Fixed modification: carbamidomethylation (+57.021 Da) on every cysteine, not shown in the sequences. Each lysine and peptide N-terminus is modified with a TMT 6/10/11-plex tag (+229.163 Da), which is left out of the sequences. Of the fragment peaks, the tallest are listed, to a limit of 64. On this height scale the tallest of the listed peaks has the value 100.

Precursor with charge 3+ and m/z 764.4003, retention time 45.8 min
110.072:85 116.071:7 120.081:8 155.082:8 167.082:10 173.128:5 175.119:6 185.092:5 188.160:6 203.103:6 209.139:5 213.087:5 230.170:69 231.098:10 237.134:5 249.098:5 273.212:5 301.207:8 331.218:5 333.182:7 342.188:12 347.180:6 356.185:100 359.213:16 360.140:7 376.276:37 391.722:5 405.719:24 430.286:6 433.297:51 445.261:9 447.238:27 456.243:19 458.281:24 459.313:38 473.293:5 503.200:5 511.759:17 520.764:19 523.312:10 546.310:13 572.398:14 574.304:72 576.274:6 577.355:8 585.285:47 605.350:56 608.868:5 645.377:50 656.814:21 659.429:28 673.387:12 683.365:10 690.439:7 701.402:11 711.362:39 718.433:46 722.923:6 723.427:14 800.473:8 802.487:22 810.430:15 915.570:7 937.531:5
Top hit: ASGEHVTEEE(+14.02)IE(+14.02)SLM(+15.99)K
Posterior probability: 85%
PTMs: methylation on E10, methylation on E12 and oxidation on M15; Molecular formula: C92[13C]8H165N21[15N]2O35S; Calculated mass: 2290.1768 Da; Precursor mass error: +1.0 ppm; Cleavages seen: 12 of 15; Source protein: Troponin C, skeletal muscle (Tnnc2, P20801); Precursor neutral mass: 2290.179 Da; Stretches of unproven order: S2-G3, I11-E12, S13-L14
Ion assignments: immonium H at 110.072, internal TE-CO at 203.103, internal HV-CO at 209.139, internal TE-H2O at 213.087, tag ion at 230.170, internal TE at 231.098, internal HV at 237.134, a(1) at 273.212, b(1) at 301.207, b(5)-H2O++ at 347.180, b(5)++ at 356.185, internal TEE at 360.140, y(1) at 376.276, b(6)++ at 405.719, b(3) at 445.261, b(7)-H2O++ at 447.238, b(7)++ at 456.243, y(2)-CH4SO at 459.313, internal TEEE(+14.02) at 503.200, b(8)-H2O++ at 511.759, b(8)++ at 520.764, y(2) at 523.312, a(4) at 546.310, y(3)-CH4SO at 572.398, b(4) at 574.304, b(9)-H2O++ at 576.274, b(9)++ at 585.285, b(10)++ at 656.814, y(4)-CH4SO at 659.429, a(5) at 683.365, b(5) at 711.362, y(4) at 723.427, y(5)-CH4SO at 802.487, b(6) at 810.430, y(6)-CH4SO at 915.570

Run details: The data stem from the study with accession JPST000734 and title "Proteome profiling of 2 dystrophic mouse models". Sample source (organism): Mus musculus. Recorded for this sample: strain: C57BL/6 background; material: tibialis anterior muscle; health: mixed: healthy and Duchenne muscular dystrophy models; multiplexed genotypes: wild type, mdx, mdx52 (3 mice each); fraction: IEF fraction 64. The protease here was trypsin. Tandem mass spectra were obtained on Q Exactive by means of HCD fragmentation.